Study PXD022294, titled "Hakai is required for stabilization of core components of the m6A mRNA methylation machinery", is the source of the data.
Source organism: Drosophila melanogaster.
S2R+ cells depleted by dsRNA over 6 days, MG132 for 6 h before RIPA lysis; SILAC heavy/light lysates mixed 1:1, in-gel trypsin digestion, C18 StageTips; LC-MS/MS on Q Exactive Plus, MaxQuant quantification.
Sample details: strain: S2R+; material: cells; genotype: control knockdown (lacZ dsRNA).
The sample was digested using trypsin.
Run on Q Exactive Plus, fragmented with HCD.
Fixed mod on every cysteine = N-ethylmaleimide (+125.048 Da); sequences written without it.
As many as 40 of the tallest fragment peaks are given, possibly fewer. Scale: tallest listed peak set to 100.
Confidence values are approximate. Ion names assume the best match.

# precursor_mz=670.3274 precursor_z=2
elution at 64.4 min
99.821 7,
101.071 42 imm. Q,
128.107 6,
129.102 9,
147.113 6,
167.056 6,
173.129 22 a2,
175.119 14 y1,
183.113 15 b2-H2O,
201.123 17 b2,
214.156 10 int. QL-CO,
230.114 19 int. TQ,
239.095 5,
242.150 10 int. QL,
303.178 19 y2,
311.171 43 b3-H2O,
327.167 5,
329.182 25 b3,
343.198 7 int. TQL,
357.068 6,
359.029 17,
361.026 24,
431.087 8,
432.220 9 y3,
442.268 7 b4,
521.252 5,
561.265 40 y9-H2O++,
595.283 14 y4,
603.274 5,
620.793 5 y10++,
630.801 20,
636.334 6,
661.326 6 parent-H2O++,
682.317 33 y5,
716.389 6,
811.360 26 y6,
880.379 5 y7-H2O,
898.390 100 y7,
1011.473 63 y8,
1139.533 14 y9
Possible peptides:
1) VTQLSESYEQR (confidence 0.99)
Modified residues: none
Molecular formula: C56H90N16O22
Bond coverage: 10 of 10
Source protein: Muscle-specific protein 300 kDa (Msp300, M9MRD1)
Protein positions: 11284-11294